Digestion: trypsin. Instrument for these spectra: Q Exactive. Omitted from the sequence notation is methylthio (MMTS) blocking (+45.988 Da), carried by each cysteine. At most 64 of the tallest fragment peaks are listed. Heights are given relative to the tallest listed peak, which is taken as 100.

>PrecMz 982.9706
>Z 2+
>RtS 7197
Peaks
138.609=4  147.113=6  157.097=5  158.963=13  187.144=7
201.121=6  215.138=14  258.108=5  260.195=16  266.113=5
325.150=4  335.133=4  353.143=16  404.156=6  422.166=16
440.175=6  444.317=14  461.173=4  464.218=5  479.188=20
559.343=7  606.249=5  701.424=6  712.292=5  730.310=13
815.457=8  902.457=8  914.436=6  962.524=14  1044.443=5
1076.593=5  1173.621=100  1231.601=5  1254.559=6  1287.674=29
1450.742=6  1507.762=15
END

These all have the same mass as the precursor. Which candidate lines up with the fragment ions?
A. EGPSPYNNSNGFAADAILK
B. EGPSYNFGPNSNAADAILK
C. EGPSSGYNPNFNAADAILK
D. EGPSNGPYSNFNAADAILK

Answer: C, EGPSSGYNPNFNAADAILK. Ion types: b and y; matched: 5 for A, 6 for B, 12 for C and 8 for D.

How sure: confident
Peak assignments: 147.113 y1; 260.195 y2; 444.317 y4; 559.343 y5; 701.424 y7; 815.457 y8; 962.524 y9; 1076.593 y10; 1173.621 y11; 1287.674 y12; 1450.742 y13; 1507.762 y14; 266.113 b3-H2O; 353.143 b4-H2O; 440.175 b5-H2O; 258.108 int(AAD); 335.133 int(GYN); 422.166 int(SGYN); 606.249 int(PSSGYN)